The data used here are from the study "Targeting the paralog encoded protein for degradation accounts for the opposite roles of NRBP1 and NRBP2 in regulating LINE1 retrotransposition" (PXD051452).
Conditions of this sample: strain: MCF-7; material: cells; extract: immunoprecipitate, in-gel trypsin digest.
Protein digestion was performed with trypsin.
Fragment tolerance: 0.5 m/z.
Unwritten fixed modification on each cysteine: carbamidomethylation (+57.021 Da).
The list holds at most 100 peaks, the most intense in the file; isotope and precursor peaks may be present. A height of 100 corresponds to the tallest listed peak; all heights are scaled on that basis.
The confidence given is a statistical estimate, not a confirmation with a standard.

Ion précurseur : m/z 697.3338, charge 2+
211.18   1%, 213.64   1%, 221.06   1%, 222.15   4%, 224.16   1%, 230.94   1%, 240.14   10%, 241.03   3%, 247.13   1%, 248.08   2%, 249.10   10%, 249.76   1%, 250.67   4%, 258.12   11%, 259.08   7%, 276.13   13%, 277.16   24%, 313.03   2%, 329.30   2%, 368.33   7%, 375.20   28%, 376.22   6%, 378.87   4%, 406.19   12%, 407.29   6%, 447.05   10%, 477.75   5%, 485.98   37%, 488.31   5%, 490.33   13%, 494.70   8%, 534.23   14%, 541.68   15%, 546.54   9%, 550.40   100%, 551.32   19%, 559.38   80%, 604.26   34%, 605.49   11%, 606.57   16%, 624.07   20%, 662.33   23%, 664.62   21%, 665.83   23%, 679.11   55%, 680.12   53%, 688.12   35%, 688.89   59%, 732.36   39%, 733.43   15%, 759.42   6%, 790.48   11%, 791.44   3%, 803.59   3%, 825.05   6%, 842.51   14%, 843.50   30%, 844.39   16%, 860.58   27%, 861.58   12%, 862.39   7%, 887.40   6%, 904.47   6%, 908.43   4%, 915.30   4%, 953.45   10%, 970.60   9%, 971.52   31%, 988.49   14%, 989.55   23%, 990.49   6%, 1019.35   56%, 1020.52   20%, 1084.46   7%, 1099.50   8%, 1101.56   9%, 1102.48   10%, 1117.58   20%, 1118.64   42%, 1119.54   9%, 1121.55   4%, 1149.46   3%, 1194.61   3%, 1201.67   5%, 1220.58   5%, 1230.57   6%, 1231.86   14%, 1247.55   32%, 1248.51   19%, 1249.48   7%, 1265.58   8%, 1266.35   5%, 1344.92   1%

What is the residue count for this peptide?
The peptide is 11 residues long.

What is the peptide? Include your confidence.
FEEQQKNDVEK
Match probability: 0.99

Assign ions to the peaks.
276.13 = y2; 375.20 = y3; 490.33 = y4; 604.26 = y5; 732.36 = y6; 860.58 = y7; 988.49 = y8; 494.70 = y8++; 1117.58 = y9; 559.38 = y9++; 277.16 = b2; 406.19 = b3; 534.23 = b4; 662.33 = b5; 790.48 = b6; 904.47 = b7; 1019.35 = b8; 1118.64 = b9; 1247.55 = b10; 258.12 = y2-H2O; 842.51 = y7-H2O; 970.60 = y8-H2O; 971.52 = y8-NH3; 1099.50 = y9-H2O; 887.40 = b7-NH3; 1101.56 = b9-NH3; 1230.57 = b10-NH3; 249.10 = a2; 688.12 = precursor-H2O++; 376.22 = y3 13C; 733.43 = y6 13C; 791.44 = b6 13C; 861.58 = y7 13C; 1020.52 = b8 13C; 1119.54 = b9 13C; 1248.51 = b10 13C